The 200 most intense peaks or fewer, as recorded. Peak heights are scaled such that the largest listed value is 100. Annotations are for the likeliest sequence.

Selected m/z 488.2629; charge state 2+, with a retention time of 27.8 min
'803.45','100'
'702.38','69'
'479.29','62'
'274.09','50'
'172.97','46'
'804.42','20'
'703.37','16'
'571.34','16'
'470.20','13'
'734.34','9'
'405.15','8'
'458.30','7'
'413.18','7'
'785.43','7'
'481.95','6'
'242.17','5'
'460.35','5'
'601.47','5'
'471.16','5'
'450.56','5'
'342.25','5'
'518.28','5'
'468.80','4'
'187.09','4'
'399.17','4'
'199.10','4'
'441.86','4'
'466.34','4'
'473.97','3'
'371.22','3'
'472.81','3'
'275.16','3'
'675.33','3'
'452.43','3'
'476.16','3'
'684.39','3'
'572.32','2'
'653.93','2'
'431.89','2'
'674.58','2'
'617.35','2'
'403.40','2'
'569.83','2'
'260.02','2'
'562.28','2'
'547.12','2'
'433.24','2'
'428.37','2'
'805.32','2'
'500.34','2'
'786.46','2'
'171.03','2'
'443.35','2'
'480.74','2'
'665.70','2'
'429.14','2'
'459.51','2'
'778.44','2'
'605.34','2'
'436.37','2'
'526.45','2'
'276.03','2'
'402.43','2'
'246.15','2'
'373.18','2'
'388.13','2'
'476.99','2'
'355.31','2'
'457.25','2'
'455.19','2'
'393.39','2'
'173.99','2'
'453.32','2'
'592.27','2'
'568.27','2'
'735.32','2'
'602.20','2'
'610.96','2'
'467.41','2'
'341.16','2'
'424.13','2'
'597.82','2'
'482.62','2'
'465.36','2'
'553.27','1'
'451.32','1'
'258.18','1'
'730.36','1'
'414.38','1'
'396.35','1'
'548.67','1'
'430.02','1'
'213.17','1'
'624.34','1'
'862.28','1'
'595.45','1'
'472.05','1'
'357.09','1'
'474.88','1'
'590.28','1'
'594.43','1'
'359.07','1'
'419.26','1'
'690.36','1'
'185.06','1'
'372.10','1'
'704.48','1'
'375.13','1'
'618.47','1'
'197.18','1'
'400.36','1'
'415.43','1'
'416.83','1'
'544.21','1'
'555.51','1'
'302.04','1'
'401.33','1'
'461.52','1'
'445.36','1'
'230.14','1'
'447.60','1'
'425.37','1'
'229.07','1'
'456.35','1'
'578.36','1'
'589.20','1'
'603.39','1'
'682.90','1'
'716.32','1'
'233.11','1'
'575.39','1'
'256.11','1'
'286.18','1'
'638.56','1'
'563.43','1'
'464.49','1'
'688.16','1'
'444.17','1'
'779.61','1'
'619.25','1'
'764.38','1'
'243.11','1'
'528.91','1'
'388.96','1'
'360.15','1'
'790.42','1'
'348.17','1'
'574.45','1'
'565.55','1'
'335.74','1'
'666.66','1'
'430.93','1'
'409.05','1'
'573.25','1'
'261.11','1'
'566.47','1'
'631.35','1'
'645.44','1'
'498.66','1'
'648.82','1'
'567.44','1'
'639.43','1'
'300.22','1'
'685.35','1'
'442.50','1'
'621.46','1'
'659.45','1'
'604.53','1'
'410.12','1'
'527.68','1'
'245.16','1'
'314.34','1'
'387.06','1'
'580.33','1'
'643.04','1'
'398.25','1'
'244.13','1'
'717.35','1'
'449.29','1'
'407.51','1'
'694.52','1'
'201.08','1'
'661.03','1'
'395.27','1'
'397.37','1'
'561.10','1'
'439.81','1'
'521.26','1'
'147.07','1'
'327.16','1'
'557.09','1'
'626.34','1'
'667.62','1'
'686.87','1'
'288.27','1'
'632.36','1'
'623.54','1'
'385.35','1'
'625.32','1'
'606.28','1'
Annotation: y2 at 172.97 | y3 at 274.09 | y4 at 405.15 | y5 at 518.28 | y7 at 734.34 | b2 at 242.17 | b3 at 371.22 | b4 at 458.30 | b5 at 571.34 | b6 at 702.38 | b7 at 803.45 | y5-H2O at 500.34 | b6-H2O at 684.39 | b7-H2O at 785.43 | parent-H2O^2 at 479.29 | b3 isotope at 372.10 | b5 isotope at 572.32 | b6-H2O isotope at 685.35 | b6 isotope at 703.37 | y7 isotope at 735.32 | b7 isotope at 804.42
Peptide: LKESLMTPG (confidence 99%)
Molecular formula: C42H74N10O14S; Share of listed intensity explained: 60%; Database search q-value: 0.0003; Termini: one end was not made by the enzyme

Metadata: Sample details: run type: standard; material: synthetic tryptic peptide pool. The peptide ions were fragmented by CID; the mass spectrometer was Orbitrap Fusion ETD. Fragment masses are of low resolution, good to about 0.5 m/z. The peptides are synthetic standards.